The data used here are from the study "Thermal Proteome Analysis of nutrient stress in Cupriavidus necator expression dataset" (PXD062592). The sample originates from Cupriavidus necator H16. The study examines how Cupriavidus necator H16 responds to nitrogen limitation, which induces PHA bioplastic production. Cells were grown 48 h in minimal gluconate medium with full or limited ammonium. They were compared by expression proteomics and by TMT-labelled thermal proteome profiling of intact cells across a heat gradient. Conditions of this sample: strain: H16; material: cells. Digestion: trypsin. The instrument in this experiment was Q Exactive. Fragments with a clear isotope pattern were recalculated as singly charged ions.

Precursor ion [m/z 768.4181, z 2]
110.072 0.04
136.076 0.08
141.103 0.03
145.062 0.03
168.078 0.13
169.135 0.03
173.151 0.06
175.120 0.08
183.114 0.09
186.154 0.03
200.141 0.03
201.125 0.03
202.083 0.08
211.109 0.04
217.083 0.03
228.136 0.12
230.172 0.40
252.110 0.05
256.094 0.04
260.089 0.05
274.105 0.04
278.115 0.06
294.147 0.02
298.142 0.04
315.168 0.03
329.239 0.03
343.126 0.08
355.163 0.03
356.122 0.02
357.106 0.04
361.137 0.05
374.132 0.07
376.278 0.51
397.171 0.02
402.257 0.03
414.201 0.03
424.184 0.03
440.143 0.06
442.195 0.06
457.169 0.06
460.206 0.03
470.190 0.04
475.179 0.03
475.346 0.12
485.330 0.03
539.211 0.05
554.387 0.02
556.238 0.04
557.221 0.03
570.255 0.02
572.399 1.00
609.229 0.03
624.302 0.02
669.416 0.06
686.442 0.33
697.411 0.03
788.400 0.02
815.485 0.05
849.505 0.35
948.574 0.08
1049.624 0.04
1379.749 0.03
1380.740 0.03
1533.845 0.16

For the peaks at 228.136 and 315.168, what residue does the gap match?
Gap of 87.032 observed, consistent with residue mass 87.032 for serine (S).

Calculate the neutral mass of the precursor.
1534.822 Da, which is the difference m/z − 1.00728 multiplied by 2.

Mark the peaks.
136.076  imm. Y
145.062  int SG
183.114  int TV-18
200.141  a2
201.125  int TV
202.083  int NS
211.109  b2-17
217.083  int DT
228.136  b2
230.172  tag ion
256.094  int GDT-18
260.089  int SGD
274.105  int GDT
278.115  int YN
298.142  b3-17
315.168  b3
355.163  b4-17
361.137  int SGDT
374.132  int NSGD
376.278  y1
470.190  b5-17
475.346  y2
554.387  y3-18
570.255  b6-18
572.399  y3
669.416  y4-17
686.442  y4
849.505  y5
948.574  y6
1049.624  y7

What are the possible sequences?
INSGDTVYNPVK[TMT6plex] (very strong, 99%)

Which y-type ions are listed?
y1, y2, y3, y4, y5, y6 and y7.

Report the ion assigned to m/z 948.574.
m/z 948.574 is assigned as y6, that is, the last 6 residues (VYNPVK), charge 1+.

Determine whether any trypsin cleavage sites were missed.
Count: 0.